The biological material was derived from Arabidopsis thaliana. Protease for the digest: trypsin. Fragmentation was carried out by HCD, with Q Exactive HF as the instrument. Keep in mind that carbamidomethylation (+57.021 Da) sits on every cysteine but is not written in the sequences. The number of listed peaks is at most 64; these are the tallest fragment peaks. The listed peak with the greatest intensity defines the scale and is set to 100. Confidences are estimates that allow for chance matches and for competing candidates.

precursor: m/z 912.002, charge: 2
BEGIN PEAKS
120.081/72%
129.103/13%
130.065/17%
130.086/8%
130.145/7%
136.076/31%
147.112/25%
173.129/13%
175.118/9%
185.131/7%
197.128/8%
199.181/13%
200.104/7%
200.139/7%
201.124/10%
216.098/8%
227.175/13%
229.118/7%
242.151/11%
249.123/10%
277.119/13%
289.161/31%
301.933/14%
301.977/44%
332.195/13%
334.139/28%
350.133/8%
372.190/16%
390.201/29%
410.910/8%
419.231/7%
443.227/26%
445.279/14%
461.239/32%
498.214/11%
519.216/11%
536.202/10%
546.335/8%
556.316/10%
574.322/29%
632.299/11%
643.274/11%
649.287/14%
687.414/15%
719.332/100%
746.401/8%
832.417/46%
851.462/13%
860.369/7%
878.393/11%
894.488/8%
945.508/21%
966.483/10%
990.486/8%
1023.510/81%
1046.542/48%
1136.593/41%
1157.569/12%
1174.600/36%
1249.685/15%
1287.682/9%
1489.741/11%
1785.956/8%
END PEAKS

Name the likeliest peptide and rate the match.
EFLALLLGDGTYQAALK
Estimated confidence: high, 99%
Alternative assignments: n/a

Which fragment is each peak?
120.08 (imm F) | 129.10 (y1-H2O) | 130.09 (y1-NH3) | 136.08 (imm Y) | 147.11 (y1) | 249.12 (a2) | 277.12 (b2) | 332.20 (FLA internal) | 372.19 (b3-H2O) | 390.20 (b3) | 443.23 (b4-H2O) | 445.28 (FLAL internal) | 461.24 (b4) | 556.32 (b5-H2O) | 574.32 (b5) | 687.41 (b6) | 851.46 (y8) | 966.48 (y9) | 1023.51 (y10) | 1136.59 (y11) | 1249.69 (y12)

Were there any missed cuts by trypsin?
There are none.